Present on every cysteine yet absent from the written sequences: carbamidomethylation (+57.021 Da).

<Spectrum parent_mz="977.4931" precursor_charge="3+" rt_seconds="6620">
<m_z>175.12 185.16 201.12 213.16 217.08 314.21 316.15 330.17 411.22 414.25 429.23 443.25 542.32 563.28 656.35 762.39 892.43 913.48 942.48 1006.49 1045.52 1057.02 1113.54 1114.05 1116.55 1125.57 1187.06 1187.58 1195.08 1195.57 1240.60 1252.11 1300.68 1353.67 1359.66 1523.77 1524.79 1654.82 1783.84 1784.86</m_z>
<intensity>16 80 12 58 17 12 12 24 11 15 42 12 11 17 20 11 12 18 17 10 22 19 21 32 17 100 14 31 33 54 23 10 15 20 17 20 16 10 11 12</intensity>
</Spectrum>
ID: LVTDIYNTQVEMGLLDPDKEQNPAAR
Estimated confidence: 0.99
PTMs: none; Formula: C126H204N34O44S; Calculated mass: 2929.4491 Da; Mass error: +2.8 ppm; Source protein: Fatty oxidation complex, alpha subunit (fabJ-2, Q5LKF7); Measured neutral mass: 2929.457 Da
Ion assignments: y(1) 175.12 | a(2) 185.16 | internal VT 201.12 | b(2) 213.16 | internal TD 217.08 | b(3) 314.21 | internal VTD 316.15 | internal TDI 330.17 | b(4)-H2O 411.22 | y(4) 414.25 | b(4) 429.23 | b(5) 542.32 | y(10)^2 563.28 | y(6) 656.35 | y(14)^2 762.39 | y(16)^2 892.43 | y(8) 913.48 | y(20)^2 1113.54 | y(20)^2 M+1 1114.05 | y(10) 1125.57 | y(21)^2 1195.08 | y(21)^2 M+1 1195.57 | y(11) 1240.60 | y(12) 1353.67 | y(24)^2 1359.66 | y(14) 1523.77 | y(15) 1654.82 | y(16) 1783.84

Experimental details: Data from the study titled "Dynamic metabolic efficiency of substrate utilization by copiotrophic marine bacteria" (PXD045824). The study's record names Alteromonas macleodii and Ruegeria pomeroyi DSS-3. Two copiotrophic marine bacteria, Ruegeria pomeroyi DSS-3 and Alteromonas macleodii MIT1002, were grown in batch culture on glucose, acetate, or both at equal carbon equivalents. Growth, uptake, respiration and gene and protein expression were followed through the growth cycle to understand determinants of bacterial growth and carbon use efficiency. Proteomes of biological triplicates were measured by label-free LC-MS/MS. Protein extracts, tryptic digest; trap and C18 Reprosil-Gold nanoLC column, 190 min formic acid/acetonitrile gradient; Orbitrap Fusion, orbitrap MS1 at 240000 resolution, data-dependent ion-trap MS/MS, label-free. Sample details: strain: DSS-3; material: cells; medium: acetate. The proteins were cleaved with trypsin. Acquisition instrument: Orbitrap Fusion.